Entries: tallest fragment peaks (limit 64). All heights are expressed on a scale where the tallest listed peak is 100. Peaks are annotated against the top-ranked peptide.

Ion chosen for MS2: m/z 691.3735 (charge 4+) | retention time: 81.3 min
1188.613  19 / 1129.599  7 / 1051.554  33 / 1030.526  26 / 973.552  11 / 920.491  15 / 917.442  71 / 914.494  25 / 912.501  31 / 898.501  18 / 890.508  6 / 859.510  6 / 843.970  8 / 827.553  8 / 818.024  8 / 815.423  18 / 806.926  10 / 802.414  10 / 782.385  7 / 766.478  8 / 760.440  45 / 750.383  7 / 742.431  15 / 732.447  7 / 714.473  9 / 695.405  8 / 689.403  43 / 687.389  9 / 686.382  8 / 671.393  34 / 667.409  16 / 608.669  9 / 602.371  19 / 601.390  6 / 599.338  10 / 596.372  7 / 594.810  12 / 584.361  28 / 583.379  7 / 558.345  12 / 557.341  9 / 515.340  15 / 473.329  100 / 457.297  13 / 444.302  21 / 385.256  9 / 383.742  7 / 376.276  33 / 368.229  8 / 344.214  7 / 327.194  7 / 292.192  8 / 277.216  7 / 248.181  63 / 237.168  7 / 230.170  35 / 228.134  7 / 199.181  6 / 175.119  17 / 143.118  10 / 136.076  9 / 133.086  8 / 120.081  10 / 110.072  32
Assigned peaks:
175.119	y1
385.256	y3
557.341	y5
686.382	y6
815.423	y7
914.494	y8
1051.554	y9
1188.613	y10
594.810	y10²⁺
782.385	y13²⁺
444.302	b2
515.340	b3
602.371	b4
689.403	b5
760.440	b6
859.510	b7
973.552	b9
368.229	y3-NH3
750.383	y13-CH4SO²⁺
584.361	b4-H2O
671.393	b5-H2O
742.431	b6-H2O
732.447	a6
228.134	int(AVG)
110.072	Imm-H
230.170	tag ion
Peptide call: (+229.16)-TLASSAVGGILDM(+15.99)IHHVEETAPLR
Estimated probability: 0.99
Formula: C117[13C]4H201N32[15N]O38S; Calculated mass: 2761.4636 Da; Share of listed intensity explained: 44%; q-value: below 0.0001; Measured neutral mass: 2761.465 Da

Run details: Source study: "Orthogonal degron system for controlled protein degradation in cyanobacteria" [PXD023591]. organism=Synechococcus elongatus PCC 7942 = FACHB-805. Experimental condition: strain: PCC 7942; method: TMT labelling, nanoLC-MS/MS Q Exactive HF-X, HCD DDA; mixed conditions: uninduced, 2 h induced, 4 h induced degron system (3 replicates each). Enzyme: trypsin.